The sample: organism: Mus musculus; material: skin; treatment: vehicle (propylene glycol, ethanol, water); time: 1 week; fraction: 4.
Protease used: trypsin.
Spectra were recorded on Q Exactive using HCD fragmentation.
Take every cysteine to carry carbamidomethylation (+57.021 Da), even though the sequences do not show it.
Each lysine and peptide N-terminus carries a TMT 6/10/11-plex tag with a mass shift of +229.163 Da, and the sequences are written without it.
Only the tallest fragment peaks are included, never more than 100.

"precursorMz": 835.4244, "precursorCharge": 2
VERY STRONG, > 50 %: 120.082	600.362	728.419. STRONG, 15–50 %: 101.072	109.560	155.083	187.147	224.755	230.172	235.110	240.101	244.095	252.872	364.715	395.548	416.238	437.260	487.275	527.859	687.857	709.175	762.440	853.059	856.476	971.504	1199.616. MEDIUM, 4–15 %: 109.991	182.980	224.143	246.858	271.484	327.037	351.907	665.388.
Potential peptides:
1. ADALQQDIDFFSA: confident, 99%
Modified residues: only the fixed ones | Calculated mass: 1668.8198 Da | Precursor error: +8.6 ppm | Protein match: Keratin, type II cytoskeletal 1 (Krt1, P04104) | Residues: 313-325 | Termini: one end was not made by the enzyme | Residues the ladder does not order: A1-D2, I8-D9, F10-A13
What each peak is: 101.072 imm(Q); 120.082 imm(F); 230.172 cleaved tag; 235.110 internal-FS; 244.095 internal-QD; 416.238 b2; 487.275 b3; 600.362 b4; 728.419 b5; 856.476 b6; 971.504 b7; 1199.616 b9